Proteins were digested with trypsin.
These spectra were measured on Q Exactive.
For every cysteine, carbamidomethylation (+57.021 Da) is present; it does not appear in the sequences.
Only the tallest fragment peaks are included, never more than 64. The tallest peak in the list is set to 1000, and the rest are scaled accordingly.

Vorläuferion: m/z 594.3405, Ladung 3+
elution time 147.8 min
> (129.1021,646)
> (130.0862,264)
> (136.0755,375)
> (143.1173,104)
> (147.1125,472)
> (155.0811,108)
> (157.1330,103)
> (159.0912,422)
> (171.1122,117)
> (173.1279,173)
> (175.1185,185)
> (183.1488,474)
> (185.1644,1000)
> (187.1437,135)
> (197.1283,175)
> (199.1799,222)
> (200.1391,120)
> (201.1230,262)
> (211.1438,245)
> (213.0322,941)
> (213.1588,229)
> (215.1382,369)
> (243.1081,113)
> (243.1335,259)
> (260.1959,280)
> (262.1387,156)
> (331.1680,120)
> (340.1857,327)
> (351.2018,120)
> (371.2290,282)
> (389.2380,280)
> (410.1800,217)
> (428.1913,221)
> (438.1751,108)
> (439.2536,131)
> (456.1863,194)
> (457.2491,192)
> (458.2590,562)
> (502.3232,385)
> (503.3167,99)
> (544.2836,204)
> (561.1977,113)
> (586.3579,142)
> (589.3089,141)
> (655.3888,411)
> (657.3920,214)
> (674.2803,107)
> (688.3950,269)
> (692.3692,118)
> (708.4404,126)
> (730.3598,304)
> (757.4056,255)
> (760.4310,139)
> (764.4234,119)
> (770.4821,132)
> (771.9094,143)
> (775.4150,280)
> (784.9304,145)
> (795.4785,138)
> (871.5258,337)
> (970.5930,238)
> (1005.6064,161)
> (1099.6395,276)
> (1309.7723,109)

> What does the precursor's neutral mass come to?
Multiplying (m/z − 1.00728) by 3 gives a neutral mass of 1780.000 Da.

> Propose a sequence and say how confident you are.
VIDGSPIEVTLAKPVDK (confidence 99%)

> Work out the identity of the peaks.
129.1021 [y1-H2O], 130.0862 [y1-NH3], 147.1125 [y1], 185.1644 [a2], 213.1588 [b2], 262.1387 [y2], 340.1857 [internal PIE], 439.2536 [internal PIEV], 458.2590 [y4], 586.3579 [y5], 655.3888 [y12 2+], 657.3920 [y6], 760.4310 [b15 2+], 770.4821 [y7], 784.9304 [y15 2+], 871.5258 [y8], 970.5930 [y9], 1099.6395 [y10], 1309.7723 [y12]